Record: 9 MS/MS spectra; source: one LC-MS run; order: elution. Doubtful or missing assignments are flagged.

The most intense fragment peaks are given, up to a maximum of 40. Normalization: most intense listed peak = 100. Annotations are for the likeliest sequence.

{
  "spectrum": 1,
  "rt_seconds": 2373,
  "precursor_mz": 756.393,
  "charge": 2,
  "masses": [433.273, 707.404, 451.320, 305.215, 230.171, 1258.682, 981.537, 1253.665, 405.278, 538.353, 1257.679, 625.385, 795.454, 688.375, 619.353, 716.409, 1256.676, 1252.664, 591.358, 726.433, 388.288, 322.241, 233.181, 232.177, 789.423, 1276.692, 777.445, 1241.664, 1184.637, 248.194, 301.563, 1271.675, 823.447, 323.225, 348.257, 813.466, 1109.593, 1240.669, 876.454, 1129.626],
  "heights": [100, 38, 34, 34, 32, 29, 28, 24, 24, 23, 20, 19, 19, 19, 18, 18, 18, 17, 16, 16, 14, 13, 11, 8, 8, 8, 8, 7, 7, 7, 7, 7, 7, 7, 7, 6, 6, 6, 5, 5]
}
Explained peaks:
| m/z | ion |
|---|---|
| 433.273 | b1 |
| 707.404 | p-H3PO4^2+ |
| 451.320 | y1 |
| 305.215 | cleaved tag |
| 981.537 | y6-H3PO4 |
| 405.278 | a1 |
| 538.353 | y2 |
| 625.385 | y3 |
| 795.454 | y5-H3PO4 |
| 688.375 | b3-H3PO4 |
| 619.353 | b2 |
| 591.358 | a2 |
| 726.433 | y4 |
| 789.423 | b4-H3PO4 |
| 876.454 | b5-H3PO4 |
Top candidate: (tmtpro)-QWS(ph)TSSK(tmtpro)
P(correct): 0.98
PTMs: a TMTpro tag on the N-terminus, phosphorylation on S3 and a TMTpro tag on K7; Calculated mass: 1510.7678 Da

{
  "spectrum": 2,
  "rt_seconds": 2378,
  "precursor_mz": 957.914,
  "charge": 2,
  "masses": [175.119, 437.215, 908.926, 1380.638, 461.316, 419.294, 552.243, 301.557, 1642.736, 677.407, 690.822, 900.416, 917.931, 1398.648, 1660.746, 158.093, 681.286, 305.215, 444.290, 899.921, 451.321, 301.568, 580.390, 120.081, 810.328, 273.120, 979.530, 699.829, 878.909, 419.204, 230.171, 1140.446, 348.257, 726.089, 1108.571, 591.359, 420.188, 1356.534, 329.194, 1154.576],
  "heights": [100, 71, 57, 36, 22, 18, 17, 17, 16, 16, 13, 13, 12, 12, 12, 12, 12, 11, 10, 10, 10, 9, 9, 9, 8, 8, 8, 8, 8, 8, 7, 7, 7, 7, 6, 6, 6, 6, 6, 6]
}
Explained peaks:
| m/z | ion |
|---|---|
| 175.119 | y1 |
| 437.215 | y3 |
| 908.926 | p-H3PO4^2+ |
| 1380.638 | b10-H3PO4 |
| 461.316 | b1 |
| 552.243 | y4 |
| 1642.736 | b12-H3PO4 |
| 677.407 | b3-H3PO4 |
| 690.822 | b10-H3PO4^2+ |
| 158.093 | y1-NH3 |
| 681.286 | y5 |
| 305.215 | cleaved tag |
| 580.390 | a2 |
| 120.081 | imm(F) |
| 810.328 | y6 |
| 273.120 | y2-NH3 |
| 419.204 | y3-H2O |
| 1140.446 | y10 |
| 591.359 | b2-NH3 |
| 420.188 | y3-NH3 |
| 1356.534 | y12-H3PO4 |
Top candidate: (tmtpro)-RFS(ph)SGGEEEDFDR
P(correct): 0.98
PTMs: a TMTpro tag on the N-terminus and phosphorylation on S3; Calculated mass: 1913.8117 Da

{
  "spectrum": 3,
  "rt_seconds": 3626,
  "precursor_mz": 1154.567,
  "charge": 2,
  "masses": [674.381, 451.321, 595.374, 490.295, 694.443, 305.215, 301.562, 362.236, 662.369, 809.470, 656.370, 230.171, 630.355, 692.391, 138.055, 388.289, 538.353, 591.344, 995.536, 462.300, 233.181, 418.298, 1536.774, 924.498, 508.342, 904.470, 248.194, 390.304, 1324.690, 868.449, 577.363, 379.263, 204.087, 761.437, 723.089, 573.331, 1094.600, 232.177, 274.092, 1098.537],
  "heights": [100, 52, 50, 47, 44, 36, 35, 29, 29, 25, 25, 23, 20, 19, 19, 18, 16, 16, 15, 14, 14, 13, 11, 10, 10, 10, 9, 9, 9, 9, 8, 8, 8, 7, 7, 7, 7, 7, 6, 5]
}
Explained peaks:
| m/z | ion |
|---|---|
| 674.381 | b4-H3PO4 |
| 451.321 | y1 |
| 595.374 | y3 |
| 490.295 | b2 |
| 694.443 | y4 |
| 305.215 | cleaved tag |
| 362.236 | b1 |
| 809.470 | y5 |
| 538.353 | y2 |
| 591.344 | b3 |
| 995.536 | y7 |
| 462.300 | a2 |
| 1536.774 | y12 |
| 924.498 | y6 |
| 1324.690 | y10 |
| 577.363 | y3-H2O |
| 573.331 | b3-H2O |
| 1094.600 | y8 |
Top candidate: (tmtpro)-GQTT(ph)PDTEVADDVGSK(tmtpro)
P(correct): 0.50
Alternatives: (tmtpro)-GQTTPDT(ph)EVADDVGSK(tmtpro) - 0.45
The fragments leave the site open.

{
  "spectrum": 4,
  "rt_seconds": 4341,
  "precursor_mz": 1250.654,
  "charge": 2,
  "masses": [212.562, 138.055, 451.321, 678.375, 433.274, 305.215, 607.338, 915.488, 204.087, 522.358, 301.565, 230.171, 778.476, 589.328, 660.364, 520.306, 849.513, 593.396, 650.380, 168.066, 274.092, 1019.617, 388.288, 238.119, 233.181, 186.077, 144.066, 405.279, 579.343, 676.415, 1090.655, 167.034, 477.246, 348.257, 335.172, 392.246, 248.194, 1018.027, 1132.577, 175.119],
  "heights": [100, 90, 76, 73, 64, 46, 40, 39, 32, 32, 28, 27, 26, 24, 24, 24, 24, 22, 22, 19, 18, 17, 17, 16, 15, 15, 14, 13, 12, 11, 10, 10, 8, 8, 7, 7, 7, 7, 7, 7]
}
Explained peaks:
| m/z | ion |
|---|---|
| 451.321 | y1 |
| 678.375 | b4 |
| 433.274 | b1 |
| 305.215 | cleaved tag |
| 607.338 | b3 |
| 915.488 | b7-H3PO4 |
| 522.358 | y2 |
| 778.476 | y5 |
| 589.328 | b3-H2O |
| 660.364 | b4-H2O |
| 520.306 | b2 |
| 849.513 | y6 |
| 593.396 | y3 |
| 650.380 | a4 |
| 1019.617 | y8 |
| 405.279 | a1 |
| 579.343 | a3 |
| 1090.655 | y9 |
Top candidate: (tmtpro)-QSSAPAS(ph)PAASAAGLAGQAAK(tmtpro)
P(correct): 0.95
PTMs: a TMTpro tag on the N-terminus, phosphorylation on S7 and a TMTpro tag on K21; Calculated mass: 2499.2980 Da

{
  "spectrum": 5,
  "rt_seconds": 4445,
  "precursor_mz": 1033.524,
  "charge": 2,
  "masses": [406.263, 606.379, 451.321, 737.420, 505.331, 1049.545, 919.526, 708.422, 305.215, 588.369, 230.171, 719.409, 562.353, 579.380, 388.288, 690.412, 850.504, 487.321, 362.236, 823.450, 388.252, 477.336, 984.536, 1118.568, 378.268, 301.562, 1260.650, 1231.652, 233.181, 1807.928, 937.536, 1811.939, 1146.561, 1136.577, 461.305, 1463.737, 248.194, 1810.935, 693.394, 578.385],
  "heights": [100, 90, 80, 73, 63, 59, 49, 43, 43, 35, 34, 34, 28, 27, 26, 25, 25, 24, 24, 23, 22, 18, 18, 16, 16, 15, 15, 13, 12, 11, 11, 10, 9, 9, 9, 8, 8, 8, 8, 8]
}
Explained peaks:
| m/z | ion |
|---|---|
| 406.263 | b1 |
| 606.379 | b3 |
| 451.321 | y1 |
| 737.420 | b4 |
| 505.331 | b2 |
| 1049.545 | y6 |
| 919.526 | b6-H3PO4 |
| 708.422 | y3 |
| 305.215 | cleaved tag |
| 588.369 | b3-H2O |
| 719.409 | b4-H2O |
| 562.353 | y2-NH3 |
| 579.380 | y2 |
| 690.412 | y3-H2O |
| 850.504 | b5 |
| 487.321 | b2-H2O |
| 823.450 | y4 |
| 477.336 | a2 |
| 984.536 | p-H3PO4^2+ |
| 1118.568 | y7-H3PO4 |
| 378.268 | a1 |
| 1260.650 | b9-H3PO4 |
| 1231.652 | y8-H3PO4 |
| 1463.737 | y10-H3PO4 |
| 578.385 | a3 |
Top candidate: (tmtpro)-TVTMIS(ph)PEDEQK(tmtpro)
P(correct): 0.99
PTMs: a TMTpro tag on the N-terminus, phosphorylation on S6 and a TMTpro tag on K12; Calculated mass: 2065.0300 Da

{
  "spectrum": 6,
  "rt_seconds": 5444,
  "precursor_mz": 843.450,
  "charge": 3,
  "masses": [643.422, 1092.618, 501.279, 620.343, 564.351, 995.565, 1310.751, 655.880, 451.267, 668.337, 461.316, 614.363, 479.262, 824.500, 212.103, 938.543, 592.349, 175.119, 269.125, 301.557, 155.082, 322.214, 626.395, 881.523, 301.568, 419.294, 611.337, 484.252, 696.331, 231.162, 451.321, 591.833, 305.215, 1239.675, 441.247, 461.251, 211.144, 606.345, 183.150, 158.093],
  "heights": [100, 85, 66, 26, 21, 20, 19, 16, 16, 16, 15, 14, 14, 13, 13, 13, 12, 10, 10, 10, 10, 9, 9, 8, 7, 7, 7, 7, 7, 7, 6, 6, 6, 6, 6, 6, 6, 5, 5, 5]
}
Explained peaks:
| m/z | ion |
|---|---|
| 643.422 | b3-H3PO4 |
| 1092.618 | y12 |
| 501.279 | y5 |
| 620.343 | b11-H3PO4^2+ |
| 995.565 | y11 |
| 461.316 | b1 |
| 614.363 | y6 |
| 479.262 | PGGGPL internal |
| 824.500 | y8 |
| 212.103 | PGG internal |
| 938.543 | y10 |
| 175.119 | y1 |
| 269.125 | PGGG internal |
| 155.082 | PG internal |
| 322.214 | b3-H3PO4^2+ |
| 881.523 | y9 |
| 484.252 | y5-NH3 |
| 231.162 | b1^2+ |
| 591.833 | b10-H3PO4^2+ |
| 305.215 | cleaved tag |
| 1239.675 | b11-H3PO4 |
| 211.144 | PL internal |
| 183.150 | PL-CO internal |
| 158.093 | y1-NH3 |
Top candidate: (tmtpro)-RLS(ph)PPGGSGSGVPGGGPLLPTAGR
P(correct): 0.95
PTMs: a TMTpro tag on the N-terminus and phosphorylation on S3; Calculated mass: 2527.3233 Da

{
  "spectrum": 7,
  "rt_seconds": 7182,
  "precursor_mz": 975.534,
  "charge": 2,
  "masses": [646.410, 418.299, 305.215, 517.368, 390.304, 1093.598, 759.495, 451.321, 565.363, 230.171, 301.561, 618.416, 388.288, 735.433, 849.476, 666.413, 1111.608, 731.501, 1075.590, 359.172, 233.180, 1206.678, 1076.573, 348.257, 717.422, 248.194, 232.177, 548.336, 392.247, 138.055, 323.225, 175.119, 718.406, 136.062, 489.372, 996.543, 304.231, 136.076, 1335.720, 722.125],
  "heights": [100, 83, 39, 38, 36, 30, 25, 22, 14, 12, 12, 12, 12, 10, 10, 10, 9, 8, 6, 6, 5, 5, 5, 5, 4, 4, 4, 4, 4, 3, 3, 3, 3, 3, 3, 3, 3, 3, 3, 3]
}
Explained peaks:
| m/z | ion |
|---|---|
| 646.410 | b3 |
| 418.299 | b1 |
| 305.215 | cleaved tag |
| 517.368 | b2 |
| 390.304 | a1 |
| 1093.598 | y7-H3PO4 |
| 759.495 | b4 |
| 451.321 | y1 |
| 565.363 | y2 |
| 618.416 | a3 |
| 735.433 | y4-H3PO4 |
| 849.476 | y5-H3PO4 |
| 666.413 | y3 |
| 731.501 | a4 |
| 359.172 | PFN internal |
| 1206.678 | y8-H3PO4 |
| 548.336 | y2-NH3 |
| 489.372 | a2 |
| 996.543 | y6-H3PO4 |
| 1335.720 | y9-H3PO4 |
Top candidate: (tmtpro)-IVEIPFNS(ph)TNK(tmtpro)
P(correct): 0.98
PTMs: a TMTpro tag on the N-terminus, phosphorylation on S8 and a TMTpro tag on K11; Calculated mass: 1949.0520 Da

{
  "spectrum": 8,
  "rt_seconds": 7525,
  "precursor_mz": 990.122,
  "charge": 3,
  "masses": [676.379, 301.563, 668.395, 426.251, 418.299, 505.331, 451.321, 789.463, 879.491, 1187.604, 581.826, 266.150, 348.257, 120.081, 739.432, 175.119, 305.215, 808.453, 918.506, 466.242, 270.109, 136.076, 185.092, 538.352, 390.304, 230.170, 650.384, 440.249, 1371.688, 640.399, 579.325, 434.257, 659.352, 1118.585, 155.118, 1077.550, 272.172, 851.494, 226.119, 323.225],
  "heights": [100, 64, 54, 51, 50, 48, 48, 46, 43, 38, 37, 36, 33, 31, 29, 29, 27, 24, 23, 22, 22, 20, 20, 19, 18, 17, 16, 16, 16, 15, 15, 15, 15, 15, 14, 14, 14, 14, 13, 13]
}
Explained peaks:
| m/z | ion |
|---|---|
| 676.379 | y6 |
| 668.395 | b3 |
| 418.299 | b1 |
| 505.331 | b2 |
| 789.463 | y7 |
| 879.491 | b6-H3PO4 |
| 1187.604 | y11-H3PO4 |
| 120.081 | imm(F) |
| 739.432 | b4 |
| 175.119 | y1 |
| 305.215 | cleaved tag |
| 808.453 | b5-H3PO4 |
| 918.506 | y8 |
| 466.242 | y4 |
| 136.076 | imm(Y) |
| 390.304 | a1 |
| 650.384 | b3-H2O |
| 640.399 | a3 |
| 579.325 | y5 |
| 659.352 | y6-NH3 |
| 1118.585 | y10 |
Top candidate: (tmtpro)-LSYAS(ph)AESLETM(ox)S(ph)EAELPLGFSR
P(correct): 0.70
Alternatives: (tmtpro)-LSYAS(ph)AES(ph)LETM(ox)SEAELPLGFSR - 0.15
The fragments leave the site open.

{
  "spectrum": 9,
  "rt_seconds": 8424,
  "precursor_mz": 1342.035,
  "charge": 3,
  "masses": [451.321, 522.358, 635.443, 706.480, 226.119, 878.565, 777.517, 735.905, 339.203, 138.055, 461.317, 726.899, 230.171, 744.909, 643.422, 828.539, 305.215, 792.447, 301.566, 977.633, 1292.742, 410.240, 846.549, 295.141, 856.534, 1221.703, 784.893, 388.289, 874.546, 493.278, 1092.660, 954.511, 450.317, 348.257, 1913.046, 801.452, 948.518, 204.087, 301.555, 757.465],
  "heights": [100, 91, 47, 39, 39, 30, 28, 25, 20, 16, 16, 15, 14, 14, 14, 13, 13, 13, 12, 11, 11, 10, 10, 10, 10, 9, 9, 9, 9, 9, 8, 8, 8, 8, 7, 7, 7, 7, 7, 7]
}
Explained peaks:
| m/z | ion |
|---|---|
| 451.321 | y1 |
| 522.358 | y2 |
| 635.443 | y3 |
| 706.480 | y4 |
| 226.119 | PQ internal |
| 878.565 | y6 |
| 777.517 | y5 |
| 339.203 | PQL internal |
| 461.317 | b1 |
| 744.909 | b12-H3PO4^2+ |
| 643.422 | b3-H3PO4 |
| 305.215 | cleaved tag |
| 977.633 | y7 |
| 1292.742 | y10 |
| 410.240 | PQLA internal |
| 856.534 | b5-H3PO4 |
| 1221.703 | y9 |
| 784.893 | b12-H2O^2+ |
| 1092.660 | y8 |
| 954.511 | b5 |
| 801.452 | b13-H3PO4^2+ |
| 757.465 | b4-H3PO4 |
Top candidate: (tmtpro)-RLS(ph)NVSSSGSINLLES(ph)PQLATLAEDVTAALAK(tmtpro)
P(correct): 0.60
Alternatives: (tmtpro)-RLS(ph)NVSSSGSINLLESPQLAT(ph)LAEDVTAALAK(tmtpro) - 0.10; (tmtpro)-RLSNVS(ph)SSGSINLLES(ph)PQLATLAEDVTAALAK(tmtpro) - 0.05; (tmtpro)-RLSNVSS(ph)SGSINLLES(ph)PQLATLAEDVTAALAK(tmtpro) - 0.05
The fragments leave the site open.

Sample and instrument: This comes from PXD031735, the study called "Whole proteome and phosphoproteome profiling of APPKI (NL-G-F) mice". The origin of the sample is Mus musculus. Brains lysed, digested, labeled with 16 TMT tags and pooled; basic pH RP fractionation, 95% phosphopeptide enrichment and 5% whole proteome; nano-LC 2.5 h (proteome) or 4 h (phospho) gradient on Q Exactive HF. The enzyme used for digestion was trypsin. The peptide ions were fragmented by HCD; the mass spectrometer was Q Exactive HF.